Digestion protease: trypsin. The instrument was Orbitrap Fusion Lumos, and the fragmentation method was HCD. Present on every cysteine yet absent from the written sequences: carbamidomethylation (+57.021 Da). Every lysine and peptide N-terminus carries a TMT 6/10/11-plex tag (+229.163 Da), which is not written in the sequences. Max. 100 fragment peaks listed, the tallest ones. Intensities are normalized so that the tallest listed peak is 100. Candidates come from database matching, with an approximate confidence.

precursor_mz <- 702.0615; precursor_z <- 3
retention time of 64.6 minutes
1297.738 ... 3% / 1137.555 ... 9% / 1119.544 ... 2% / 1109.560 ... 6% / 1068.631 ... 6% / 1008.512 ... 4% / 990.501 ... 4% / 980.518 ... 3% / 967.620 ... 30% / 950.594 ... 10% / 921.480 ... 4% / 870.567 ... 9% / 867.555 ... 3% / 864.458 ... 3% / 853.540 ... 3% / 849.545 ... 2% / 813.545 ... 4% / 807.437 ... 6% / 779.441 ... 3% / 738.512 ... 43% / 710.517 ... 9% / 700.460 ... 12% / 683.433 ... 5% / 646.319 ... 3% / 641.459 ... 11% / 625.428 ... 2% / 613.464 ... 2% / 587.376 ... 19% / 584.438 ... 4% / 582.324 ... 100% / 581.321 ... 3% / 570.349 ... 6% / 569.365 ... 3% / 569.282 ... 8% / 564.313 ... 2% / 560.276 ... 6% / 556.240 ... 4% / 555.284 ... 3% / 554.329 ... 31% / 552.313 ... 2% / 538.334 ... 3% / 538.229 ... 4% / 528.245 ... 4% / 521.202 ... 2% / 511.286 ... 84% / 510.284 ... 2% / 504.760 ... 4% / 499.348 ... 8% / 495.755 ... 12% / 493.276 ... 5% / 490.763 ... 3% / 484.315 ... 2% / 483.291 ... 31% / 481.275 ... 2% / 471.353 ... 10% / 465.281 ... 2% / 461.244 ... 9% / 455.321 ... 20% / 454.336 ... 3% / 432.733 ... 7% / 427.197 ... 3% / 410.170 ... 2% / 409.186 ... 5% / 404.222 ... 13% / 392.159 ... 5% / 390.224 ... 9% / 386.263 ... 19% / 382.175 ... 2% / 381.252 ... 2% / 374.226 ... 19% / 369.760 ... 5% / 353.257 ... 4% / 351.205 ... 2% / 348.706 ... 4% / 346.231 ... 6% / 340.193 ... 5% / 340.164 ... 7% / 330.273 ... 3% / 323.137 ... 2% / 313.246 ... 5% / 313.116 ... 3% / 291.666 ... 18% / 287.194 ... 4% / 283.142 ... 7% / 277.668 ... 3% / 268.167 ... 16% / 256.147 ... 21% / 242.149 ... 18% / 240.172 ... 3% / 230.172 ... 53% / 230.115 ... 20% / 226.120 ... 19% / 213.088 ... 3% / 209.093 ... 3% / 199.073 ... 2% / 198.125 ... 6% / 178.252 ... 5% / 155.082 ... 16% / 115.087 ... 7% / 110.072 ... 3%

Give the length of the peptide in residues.
Residue count: 17.

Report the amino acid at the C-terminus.
Asparagine (N).

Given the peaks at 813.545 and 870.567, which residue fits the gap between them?
Gap: 57.022 | Match: glycine (G) | Residue mass: 57.021

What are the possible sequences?
GSHAPQGGSEPGLIKPN [99%]

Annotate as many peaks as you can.
110.07 = immonium H; 155.08 = int. PG; 198.13 = int. PQ-CO; 213.09 = y2-NH3; 226.12 = int. PQ; 230.12 = y2; 230.17 = intact tag; 256.15 = b3++; 268.17 = int. PGL; 283.14 = int. PQG; 287.19 = b1; 291.67 = b4++; 340.16 = int. PQGG; 340.19 = b5++; 346.23 = a2; 374.23 = b2; 381.25 = int. PGLI; 404.22 = b6++; 427.20 = int. PQGGS; 432.73 = b7++; 455.32 = int. KP; 461.24 = b8++; 471.35 = int. IK; 483.29 = a3; 484.32 = y7++; 493.28 = b3-H2O; 495.76 = b9-H2O++; 504.76 = b9++; 511.29 = b3; 554.33 = a4; 556.24 = int. PQGGSE; 560.28 = b10-H2O++; 564.31 = b4-H2O; 569.28 = b10++; 569.37 = y3-H2O; 570.35 = y3-NH3; 582.32 = b4; 584.44 = int. LIK; 587.38 = y3; 641.46 = int. GLIK; 646.32 = b12++; 683.43 = y4-NH3; 700.46 = y4; 738.51 = int. PGLIK; 779.44 = a6; 807.44 = b6; 813.55 = y5; 853.54 = y6-NH3; 864.46 = b7; 870.57 = y6; 921.48 = b8; 950.59 = y7-NH3; 967.62 = y7; 980.52 = a9; 990.50 = b9-H2O; 1008.51 = b9; 1109.56 = a10; 1119.54 = b10-H2O; 1137.56 = b10; 1297.74 = y11

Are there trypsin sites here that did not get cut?
No missed cleavages.

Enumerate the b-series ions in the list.
b1, b2, b3, b4, b5, b6, b7, b8, b9, b10 and b12.

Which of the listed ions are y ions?
y2, y3, y4, y5, y6, y7 and y11.